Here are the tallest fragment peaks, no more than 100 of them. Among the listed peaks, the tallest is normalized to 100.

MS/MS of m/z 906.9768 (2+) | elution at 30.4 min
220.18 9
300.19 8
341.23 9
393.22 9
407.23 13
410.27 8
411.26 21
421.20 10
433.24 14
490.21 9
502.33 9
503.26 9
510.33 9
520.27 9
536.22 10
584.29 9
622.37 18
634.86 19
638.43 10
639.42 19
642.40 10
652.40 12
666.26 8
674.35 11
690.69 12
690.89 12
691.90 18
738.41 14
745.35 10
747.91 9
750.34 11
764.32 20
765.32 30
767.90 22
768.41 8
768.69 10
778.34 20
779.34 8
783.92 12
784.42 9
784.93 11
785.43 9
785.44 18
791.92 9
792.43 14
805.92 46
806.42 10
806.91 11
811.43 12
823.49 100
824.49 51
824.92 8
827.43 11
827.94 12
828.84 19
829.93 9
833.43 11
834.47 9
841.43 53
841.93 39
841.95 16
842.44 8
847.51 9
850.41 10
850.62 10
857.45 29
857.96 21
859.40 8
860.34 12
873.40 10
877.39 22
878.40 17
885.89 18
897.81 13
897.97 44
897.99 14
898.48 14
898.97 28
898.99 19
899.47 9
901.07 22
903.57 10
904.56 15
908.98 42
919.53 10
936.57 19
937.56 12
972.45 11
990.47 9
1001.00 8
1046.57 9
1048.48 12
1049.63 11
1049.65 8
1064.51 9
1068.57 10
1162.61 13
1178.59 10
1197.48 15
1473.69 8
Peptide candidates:
* VFGESDELIGQKVAHAL 99%
Modified residues: none; Calculated mass: 1811.9418 Da; Matched intensity: 37%; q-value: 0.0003; Source protein: Triosephosphate isomerase (TPI1, P60174); Taxon: Homo sapiens; Neutral mass: 1811.939 Da; Termini: one end was not made by the enzyme
Annotation:
| m/z | ion |
|---|---|
| 393.22 | y4-H2O |
| 411.26 | y4 |
| 433.24 | b4 |
| 502.33 | b5-H2O |
| 510.33 | y5 |
| 520.27 | b5 |
| 638.43 | y6 |
| 690.89 | y13++ |
| 764.32 | b7 |
| 783.92 | y15++ |
| 805.92 | b15++ |
| 823.49 | y8 |
| 824.49 | y8 13C |
| 841.43 | b16++ |
| 857.45 | y16++ |
| 859.40 | b8-H2O |
| 877.39 | b8 |
| 897.97 | parent-H2O++ |
| 919.53 | y9-NH3 |
| 936.57 | y9 |
| 937.56 | y9 13C |
| 972.45 | b9-H2O |
| 990.47 | b9 |
| 1049.63 | y10 |
| 1178.59 | y11 |
| 1473.69 | b14 |

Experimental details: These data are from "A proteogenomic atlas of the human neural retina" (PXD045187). Organism of origin: Homo sapiens. Sample conditions: material: neural retina; clinical group: healthy (no visual impairment). For digestion, chymotrypsin was used. Instrument used: timsTOF Pro 2. The fragment scans are low resolution (about ±0.5 m/z).